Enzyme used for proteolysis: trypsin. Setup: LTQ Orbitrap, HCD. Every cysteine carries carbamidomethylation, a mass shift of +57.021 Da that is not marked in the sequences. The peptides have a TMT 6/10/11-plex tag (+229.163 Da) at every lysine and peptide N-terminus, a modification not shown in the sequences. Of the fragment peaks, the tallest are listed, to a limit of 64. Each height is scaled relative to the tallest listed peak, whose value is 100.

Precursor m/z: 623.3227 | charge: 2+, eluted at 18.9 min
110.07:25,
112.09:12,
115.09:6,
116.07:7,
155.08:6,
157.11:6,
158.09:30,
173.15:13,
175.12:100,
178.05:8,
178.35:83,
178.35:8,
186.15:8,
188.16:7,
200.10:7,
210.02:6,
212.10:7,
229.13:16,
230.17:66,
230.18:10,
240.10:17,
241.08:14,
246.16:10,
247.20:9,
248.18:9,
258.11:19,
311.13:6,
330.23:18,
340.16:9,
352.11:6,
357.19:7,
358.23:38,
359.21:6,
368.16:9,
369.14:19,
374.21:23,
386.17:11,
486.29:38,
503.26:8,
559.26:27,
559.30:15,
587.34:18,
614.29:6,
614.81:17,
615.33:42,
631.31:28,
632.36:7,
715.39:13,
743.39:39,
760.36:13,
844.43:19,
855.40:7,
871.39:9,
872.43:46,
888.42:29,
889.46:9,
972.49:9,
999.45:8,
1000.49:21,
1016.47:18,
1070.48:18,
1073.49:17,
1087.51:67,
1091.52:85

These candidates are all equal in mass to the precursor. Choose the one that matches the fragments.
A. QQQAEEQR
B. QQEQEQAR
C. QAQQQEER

The answer is B.

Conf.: 99%
Labelled peaks: {"112.09": "imm R-NH3", "157.11": "y1-H2O+", "158.09": "y1-NH3+", "175.12": "y1+", "200.10": "internal QA", "229.13": "y2-NH3+", "230.17": "whole tag", "240.10": "internal QE-H2O", "246.16": "y2+", "258.11": "internal QE", "330.23": "a1+", "357.19": "y3-NH3+", "358.23": "b1+", "368.16": "internal QEQ-H2O", "374.21": "y3+", "386.17": "internal QEQ", "486.29": "b2+", "503.26": "y4+", "587.34": "a3+", "614.29": "y5-NH3+", "614.81": "precursor-NH3++", "615.33": "b3+", "631.31": "y5+", "715.39": "a4+", "743.39": "b4+", "760.36": "y6+", "844.43": "a5+", "855.40": "b5-NH3+", "871.39": "y7-NH3+", "872.43": "b5+", "888.42": "y7+", "972.49": "a6+", "1000.49": "b6+"}